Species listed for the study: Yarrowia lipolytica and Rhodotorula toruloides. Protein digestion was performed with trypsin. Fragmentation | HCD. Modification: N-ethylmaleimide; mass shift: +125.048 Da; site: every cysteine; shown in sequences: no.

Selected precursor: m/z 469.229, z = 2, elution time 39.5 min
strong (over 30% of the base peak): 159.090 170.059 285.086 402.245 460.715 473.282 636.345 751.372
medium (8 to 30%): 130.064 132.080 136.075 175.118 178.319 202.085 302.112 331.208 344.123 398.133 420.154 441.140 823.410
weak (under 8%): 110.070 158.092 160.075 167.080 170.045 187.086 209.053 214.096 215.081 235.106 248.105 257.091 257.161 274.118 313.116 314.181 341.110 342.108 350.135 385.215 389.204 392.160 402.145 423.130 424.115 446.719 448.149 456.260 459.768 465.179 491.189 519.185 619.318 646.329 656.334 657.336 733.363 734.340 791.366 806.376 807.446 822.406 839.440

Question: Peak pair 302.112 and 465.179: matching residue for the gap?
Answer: The residue mass of tyrosine (Y) is 163.063, which matches the gap of 163.067.

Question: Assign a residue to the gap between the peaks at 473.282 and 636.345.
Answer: A difference of 163.063 is observed; it matches tyrosine (Y), residue mass 163.063.

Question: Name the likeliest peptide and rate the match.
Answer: WDYAAGVR 0.99

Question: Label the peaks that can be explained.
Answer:
136.075 → immonium Y
158.092 → y1-NH3
159.090 → immonium W
175.118 → y1
235.106 → int. YA
257.161 → y2-NH3
274.118 → a2
302.112 → b2
314.181 → y3-NH3
331.208 → y3
350.135 → int. DYA
385.215 → y4-NH3
402.245 → y4
460.715 → precursor-NH3 2+
465.179 → b3
473.282 → y5
619.318 → y6-NH3
636.345 → y6
733.363 → y7-H2O
734.340 → y7-NH3
751.372 → y7